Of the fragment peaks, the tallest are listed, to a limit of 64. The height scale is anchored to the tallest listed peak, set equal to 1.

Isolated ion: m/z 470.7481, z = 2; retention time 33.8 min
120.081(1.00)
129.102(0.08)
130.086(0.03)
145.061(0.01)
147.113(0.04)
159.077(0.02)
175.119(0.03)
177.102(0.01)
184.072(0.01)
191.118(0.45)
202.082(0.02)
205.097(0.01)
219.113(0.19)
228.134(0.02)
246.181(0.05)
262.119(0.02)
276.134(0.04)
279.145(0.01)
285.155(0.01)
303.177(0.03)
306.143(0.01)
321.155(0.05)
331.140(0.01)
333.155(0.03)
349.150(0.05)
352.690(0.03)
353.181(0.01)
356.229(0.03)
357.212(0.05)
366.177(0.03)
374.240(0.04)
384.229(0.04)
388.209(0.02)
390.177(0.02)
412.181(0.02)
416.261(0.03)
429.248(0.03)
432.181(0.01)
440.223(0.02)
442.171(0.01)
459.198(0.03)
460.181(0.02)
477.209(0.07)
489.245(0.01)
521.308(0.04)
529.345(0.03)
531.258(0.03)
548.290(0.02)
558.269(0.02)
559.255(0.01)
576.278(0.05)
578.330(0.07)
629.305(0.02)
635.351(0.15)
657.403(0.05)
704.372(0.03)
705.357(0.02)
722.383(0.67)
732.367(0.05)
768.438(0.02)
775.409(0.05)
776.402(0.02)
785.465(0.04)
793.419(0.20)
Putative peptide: FASGGFQVK
ID confidence: almost certain
Chemical formula: C44H65N11O12
Calculated monoisotopic mass: 939.4814 Da
Error: +0.2 ppm
Cleavages seen: 8 of 8
From protein: Lambda-crystallin homolog (CRYL1, Q9Y2S2)
Residues: 25-33
Taxon: Homo sapiens
Observed mass: 939.482 Da
Matched peaks: 120.081: imm. F, 129.102: y1-H2O+, 130.086: y1-NH3+, 145.061: internal-SG, 147.113: y1+, 159.077: internal-AS, 177.102: internal-GF-CO, 184.072: internal-SGG-H2O, 191.118: a2+, 202.082: internal-SGG, 205.097: internal-GF, 219.113: b2+, 228.134: internal-QV, 246.181: y2+, 262.119: internal-GGF, 276.134: internal-FQ, 306.143: b3+, 333.155: internal-GFQ, 349.150: internal-SGGF, 352.690: y7-H2O++, 353.181: y7-NH3++, 356.229: y3-H2O+, 357.212: y3-NH3+, 374.240: y3+, 388.209: y8-H2O++, 390.177: internal-GGFQ, 521.308: y4+, 578.330: y5+, 635.351: y6+, 704.372: y7-H2O+, 705.357: y7-NH3+, 722.383: y7+, 775.409: y8-H2O+, 793.419: y8+

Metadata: The sample material stems from Homo sapiens. Fragmented using HCD.